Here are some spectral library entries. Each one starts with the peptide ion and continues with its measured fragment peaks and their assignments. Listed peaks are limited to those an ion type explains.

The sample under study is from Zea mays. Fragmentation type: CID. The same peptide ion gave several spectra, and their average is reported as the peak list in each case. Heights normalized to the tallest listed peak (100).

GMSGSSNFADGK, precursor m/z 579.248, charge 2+
319.157	11	y3
390.191	17	y4
476.204	14	y10-H2O 2+
485.207	12	y10 2+
537.259	16	y5
570.234	20	p-H2O 2+
651.300	18	y6
738.330	47	y7
825.363	35	y8
864.371	6	y9-H2O
882.382	54	y9
951.405	12	y10-H2O
969.414	100	y10
Match probability: 0.99

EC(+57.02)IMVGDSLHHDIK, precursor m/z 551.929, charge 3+
260.191	27	y2
272.065	23	b2-H2O
290.076	37	b2
375.219	16	y3
385.148	40	b3-H2O
403.158	16	b3
511.248	64	y9 2+
512.275	41	y4
560.781	72	y10 2+
626.302	100	y11 2+
649.333	49	y5
682.844	42	y12 2+
849.445	24	y7
964.470	17	y8
1021.492	82	y9
1120.556	27	y10
Match probability: 0.99

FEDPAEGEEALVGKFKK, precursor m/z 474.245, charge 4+
392.145	17	b3
489.203	85	b4
501.813	6	y9-NH3 2+
510.323	34	y9 2+
510.818	7	y9 2+ isotope
560.244	100	b5
574.831	9	y10 2+
594.349	5	y11-H2O 2+
603.352	88	y11 2+
607.391	33	y5
658.860	10	y12-H2O 2+
659.372	10	y12-NH3 2+
667.869	15	y12 2+
706.447	11	y6
890.573	7	y8
Match probability: 0.99